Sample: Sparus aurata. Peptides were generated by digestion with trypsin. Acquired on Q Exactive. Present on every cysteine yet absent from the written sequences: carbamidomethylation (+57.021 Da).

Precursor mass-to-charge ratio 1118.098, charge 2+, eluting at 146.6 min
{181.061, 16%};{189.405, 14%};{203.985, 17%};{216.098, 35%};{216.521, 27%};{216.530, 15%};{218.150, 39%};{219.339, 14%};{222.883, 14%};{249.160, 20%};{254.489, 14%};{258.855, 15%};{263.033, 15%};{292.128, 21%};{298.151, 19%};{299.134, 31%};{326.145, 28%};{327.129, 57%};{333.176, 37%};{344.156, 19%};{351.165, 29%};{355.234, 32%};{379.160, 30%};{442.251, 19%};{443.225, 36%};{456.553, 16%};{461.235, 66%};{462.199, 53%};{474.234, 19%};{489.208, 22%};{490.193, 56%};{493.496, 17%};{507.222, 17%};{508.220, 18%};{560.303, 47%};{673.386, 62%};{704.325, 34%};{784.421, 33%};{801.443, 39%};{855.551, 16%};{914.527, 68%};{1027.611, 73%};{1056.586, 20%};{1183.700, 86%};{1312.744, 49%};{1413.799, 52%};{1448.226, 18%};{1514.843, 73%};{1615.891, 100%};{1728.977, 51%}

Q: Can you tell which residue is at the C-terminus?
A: K, that is, lysine.

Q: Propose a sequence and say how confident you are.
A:
- QSGAYLTTTEGVLLQLVQDAK (99%)

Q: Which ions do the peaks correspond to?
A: 216.098 = b2 | 218.150 = y2 | 292.128 = internal GAY | 326.145 = b4-18 | 327.129 = b4-17 | 333.176 = y3 | 344.156 = b4 | 355.234 = internal LLQ | 379.160 = internal SGAY | 443.225 = y4-18 | 461.235 = y4 | 489.208 = b5-18 | 490.193 = b5-17 | 507.222 = b5 | 560.303 = y5 | 673.386 = y6 | 704.325 = b7-17 | 784.421 = y7-17 | 801.443 = y7 | 914.527 = y8 | 1027.611 = y9 | 1183.700 = y11 | 1312.744 = y12 | 1413.799 = y13 | 1514.843 = y14 | 1615.891 = y15 | 1728.977 = y16

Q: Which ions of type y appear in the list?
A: y2, y3, y4, y5, y6, y7, y8, y9, y11, y12, y13, y14, y15 and y16.

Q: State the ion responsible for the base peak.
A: The peak at m/z 1615.891 is assigned to y15, which represents the last 15 residues (TTTEGVLLQLVQDAK), charge 1+.

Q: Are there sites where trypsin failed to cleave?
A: It has none.